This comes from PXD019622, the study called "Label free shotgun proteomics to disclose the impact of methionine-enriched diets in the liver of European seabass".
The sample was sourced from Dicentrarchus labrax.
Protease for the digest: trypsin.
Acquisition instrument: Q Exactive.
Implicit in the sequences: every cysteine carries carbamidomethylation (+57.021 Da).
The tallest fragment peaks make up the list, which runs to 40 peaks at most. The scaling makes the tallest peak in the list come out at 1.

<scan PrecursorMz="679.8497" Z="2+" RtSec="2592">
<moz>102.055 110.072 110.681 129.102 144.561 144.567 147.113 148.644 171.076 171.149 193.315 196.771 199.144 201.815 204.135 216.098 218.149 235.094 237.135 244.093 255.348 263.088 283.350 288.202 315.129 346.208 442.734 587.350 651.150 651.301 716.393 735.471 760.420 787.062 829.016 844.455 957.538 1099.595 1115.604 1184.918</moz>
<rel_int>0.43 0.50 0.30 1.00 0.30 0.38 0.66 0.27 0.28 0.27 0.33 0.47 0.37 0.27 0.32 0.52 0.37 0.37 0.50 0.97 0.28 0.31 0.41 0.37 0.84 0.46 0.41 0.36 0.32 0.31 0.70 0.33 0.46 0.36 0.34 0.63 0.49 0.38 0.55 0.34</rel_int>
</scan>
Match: NEASLQEQLQAK
Match confidence: near certain, 99%
Calculated monoisotopic mass: 1357.6838 Da | Precursor error: +0.8 ppm | Backbone bonds with an ion: 9 of 11 | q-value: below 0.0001 | Protein match: FYVE and coiled-coil domain-containing protein 1 (fyco1a, A0A8C4DNJ3) | Observed mass: 1357.685 Da | Stretches of unproven order: N1-E2, Q8-L9
Assigned peaks: [(129.102, "y1-H2O"), (244.093, "b2"), (315.129, "b3"), (716.393, "y6"), (147.113, "y1"), (844.455, "y7"), (1115.604, "y10"), (216.098, "a2"), (957.538, "y8"), (346.208, "y3"), (102.055, "immonium E"), (218.149, "y2"), (587.350, "y5")]